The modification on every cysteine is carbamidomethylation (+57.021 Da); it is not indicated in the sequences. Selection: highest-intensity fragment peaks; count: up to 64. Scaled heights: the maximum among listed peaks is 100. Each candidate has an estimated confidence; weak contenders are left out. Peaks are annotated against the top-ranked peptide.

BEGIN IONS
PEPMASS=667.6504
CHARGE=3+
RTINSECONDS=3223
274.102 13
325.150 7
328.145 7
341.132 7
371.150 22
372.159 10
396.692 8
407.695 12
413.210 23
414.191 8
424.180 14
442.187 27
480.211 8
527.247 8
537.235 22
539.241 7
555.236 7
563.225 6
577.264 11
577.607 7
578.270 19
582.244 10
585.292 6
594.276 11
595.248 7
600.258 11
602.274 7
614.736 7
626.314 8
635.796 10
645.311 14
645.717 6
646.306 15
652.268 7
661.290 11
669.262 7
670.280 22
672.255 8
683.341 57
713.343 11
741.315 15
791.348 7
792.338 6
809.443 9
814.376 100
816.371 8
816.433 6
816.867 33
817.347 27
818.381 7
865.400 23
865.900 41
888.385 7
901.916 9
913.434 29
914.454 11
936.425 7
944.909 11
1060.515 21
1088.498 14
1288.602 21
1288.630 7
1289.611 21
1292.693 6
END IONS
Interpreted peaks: 413.21 = y3, 527.25 = y4, 626.31 = y5, 683.34 = y6, 814.38 = y7, 407.70 = y7++, 913.43 = y8, 1060.52 = y9, 1288.63 = y11, 816.87 = y15++, 865.40 = y16++, 577.26 = y16+++, 713.34 = b8, 1088.50 = b11, 635.80 = y11-H2O++, 274.10 = int(SAD), 371.15 = int(PSAD), 442.19 = int(PSADA), 539.24 = int(PSADAP), 865.90 = y16++ 13C
Rank 1: ISAPSADAPMFVMGVNHEK (prob. 0.99)
Modifications: none; Molecular formula: C87H137N23O27S2; Calculated monoisotopic mass: 1999.9496 Da; Explained intensity: 51%; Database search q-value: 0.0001

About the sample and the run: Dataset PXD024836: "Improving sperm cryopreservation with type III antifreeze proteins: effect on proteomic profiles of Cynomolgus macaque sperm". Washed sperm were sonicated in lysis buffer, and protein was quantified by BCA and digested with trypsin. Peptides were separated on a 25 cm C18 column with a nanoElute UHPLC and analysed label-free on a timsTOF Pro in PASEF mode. Conditions of this sample: organism: Macaca fascicularis; material: sperm. Cleaved with trypsin. What were the spectra measured on? timsTOF Pro.